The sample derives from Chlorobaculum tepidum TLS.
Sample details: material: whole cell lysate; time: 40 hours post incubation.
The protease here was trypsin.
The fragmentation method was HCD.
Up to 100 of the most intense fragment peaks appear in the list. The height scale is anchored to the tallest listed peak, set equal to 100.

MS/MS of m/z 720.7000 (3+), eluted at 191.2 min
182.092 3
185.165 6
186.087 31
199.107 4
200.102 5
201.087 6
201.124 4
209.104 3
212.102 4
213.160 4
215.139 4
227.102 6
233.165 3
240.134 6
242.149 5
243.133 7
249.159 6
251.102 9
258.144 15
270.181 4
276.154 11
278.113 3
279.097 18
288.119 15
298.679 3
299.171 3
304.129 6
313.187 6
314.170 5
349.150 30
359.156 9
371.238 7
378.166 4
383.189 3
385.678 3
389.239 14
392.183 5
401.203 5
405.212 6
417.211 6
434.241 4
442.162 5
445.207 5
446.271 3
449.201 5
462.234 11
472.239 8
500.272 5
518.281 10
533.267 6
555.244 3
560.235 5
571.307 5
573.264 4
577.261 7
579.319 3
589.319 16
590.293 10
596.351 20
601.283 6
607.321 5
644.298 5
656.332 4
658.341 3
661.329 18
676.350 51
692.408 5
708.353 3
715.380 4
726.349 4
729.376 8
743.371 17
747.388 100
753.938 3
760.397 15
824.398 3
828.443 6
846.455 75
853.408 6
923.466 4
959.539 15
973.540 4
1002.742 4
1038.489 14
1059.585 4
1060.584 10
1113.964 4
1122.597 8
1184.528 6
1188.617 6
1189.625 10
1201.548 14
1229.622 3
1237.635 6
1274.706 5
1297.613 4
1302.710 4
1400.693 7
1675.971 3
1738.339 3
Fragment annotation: 276.154 (y2); 389.239 (y3); 518.281 (y4); 589.319 (y5); 676.350 (y6); 747.388 (y7); 846.455 (y8); 959.539 (y9); 1122.597 (y10); 1237.635 (y11); 1400.693 (y12); 186.087 (b2); 349.150 (b3); 462.234 (b4); 590.293 (b5); 661.329 (b6); 760.397 (b7); 923.466 (b8); 1038.489 (b9); 1201.548 (b10); 258.144 (y2-H2O); 500.272 (y4-H2O); 571.307 (y5-H2O); 658.341 (y6-H2O); 729.376 (y7-H2O); 828.443 (y8-H2O); 445.207 (b4-NH3); 573.264 (b5-NH3); 644.298 (b6-NH3); 743.371 (b7-NH3); 1184.528 (b10-NH3); 1297.613 (b11-NH3); 434.241 (a4); 185.165 (int(LV-CO)); 200.102 (int(QA)); 201.087 (int(AE)); 213.160 (int(LV)); 215.139 (int(EL-CO)); 242.149 (int(LQ)); 243.133 (int(EL)); 251.102 (int(YD-CO)); 278.113 (int(NY)); 279.097 (int(YD)); 288.119 (int(SAE)); 299.171 (int(QAV)); 313.187 (int(LQA)); 314.170 (int(AEL)); 359.156 (int(ASAE)); 378.166 (int(VYD)); 392.183 (int(DYL)); 401.203 (int(SAEL)); 405.212 (int(YLQ)); 442.162 (int(YDY)); 449.201 (int(AVYD)); 555.244 (int(YDYL))
Putative peptide: ANYLQAVYDYLVASAELEK [0.99]
PTMs: none
Chemical formula: C99H150N22O32
Calculated monoisotopic mass: 2159.0787 Da
Share of listed intensity explained: 75%
Bond coverage: 16 of 18
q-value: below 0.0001
Protein: Outer membrane efflux protein, putative (CT0758, Q8KED1)
Precursor neutral mass: 2159.078 Da
Order taken from the database: A1-N2, E18-K19